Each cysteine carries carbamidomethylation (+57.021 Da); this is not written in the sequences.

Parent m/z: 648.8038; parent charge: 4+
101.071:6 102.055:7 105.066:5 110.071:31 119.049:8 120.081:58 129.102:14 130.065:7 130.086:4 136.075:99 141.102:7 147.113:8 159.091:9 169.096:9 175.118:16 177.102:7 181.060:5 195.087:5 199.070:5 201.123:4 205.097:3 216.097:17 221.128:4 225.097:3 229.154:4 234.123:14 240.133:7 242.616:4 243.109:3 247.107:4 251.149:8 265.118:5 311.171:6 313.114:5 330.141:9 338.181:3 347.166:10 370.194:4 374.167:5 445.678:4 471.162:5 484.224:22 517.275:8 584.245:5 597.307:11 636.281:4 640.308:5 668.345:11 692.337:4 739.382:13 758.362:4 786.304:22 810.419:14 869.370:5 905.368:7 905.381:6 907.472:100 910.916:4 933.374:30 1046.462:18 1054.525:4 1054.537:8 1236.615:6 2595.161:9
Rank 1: M[+15.9949]ADHLSDFLYSQNFPAAAIHGDR
Match confidence: 98%
PTMs: oxidation on M1 | Formula: C114H166N32O36S | Monoisotopic mass: 2591.1863 Da | Matched intensity: 77% | Cleavages seen: 15 of 22 | Protein: RNA helicase (DASC09_000610, A0AAV5QD93) | Observed mass: 2591.186 Da
Fragment ions:
101.071 6 imm. Q
102.055 7 ?
105.066 5 ?
110.071 31 imm. H
119.049 8 ?
120.081 58 imm. F
129.102 14 ?
130.065 7 ?
130.086 4 ?
136.075 99 imm. Y
141.102 7 internal-PA-28
147.113 8 ?
159.091 9 ?
169.096 9 internal-PA
175.118 16 y1
177.102 7 ?
181.060 5 ?
195.087 5 internal-HG
199.070 5 ?
201.123 4 internal-LS
205.097 3 ?
216.097 17 internal-SQ
221.128 4 ?
225.097 3 ?
229.154 4 ?
234.123 14 ?
240.133 7 internal-PAA
242.616 4 y4^2+
243.109 3 internal-QN
247.107 4 ?
251.149 8 internal-HL
265.118 5 ?
311.171 6 internal-PAAA
313.114 5 ?
330.141 9 y3-17
338.181 3 internal-HLS
347.166 10 y3
370.194 4 y7^2+
374.167 5 ?
445.678 4 ?
471.162 5 b4
484.224 22 y4
517.275 8 ?
584.245 5 b5
597.307 11 y5
636.281 4 ?
640.308 5 y12-17^2+
668.345 11 y6
692.337 4 y13^2+
739.382 13 y7
758.362 4 ?
786.304 22 b7
810.419 14 y8
869.370 5 b8-64
905.368 7 ?
905.381 6 a8
907.472 100 y9
910.916 4 ?
933.374 30 b8
1046.462 18 b9
1054.525 4 ?
1054.537 8 y10
1236.615 6 ?
2595.161 9 ?

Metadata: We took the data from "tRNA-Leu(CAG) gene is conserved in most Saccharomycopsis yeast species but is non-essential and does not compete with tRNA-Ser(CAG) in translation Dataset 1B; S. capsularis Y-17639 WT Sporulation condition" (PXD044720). The biological source of the sample is Saccharomycopsis capsularis. Conditions of this sample: strain: Y-17639; genotype: wild type; material: cells; medium: YM agar; time: 24 days; condition: sporulation. The enzyme used for digestion was trypsin. Acquisition was done on Q Exactive. Fragments with a clear isotope pattern were recalculated as singly charged ions.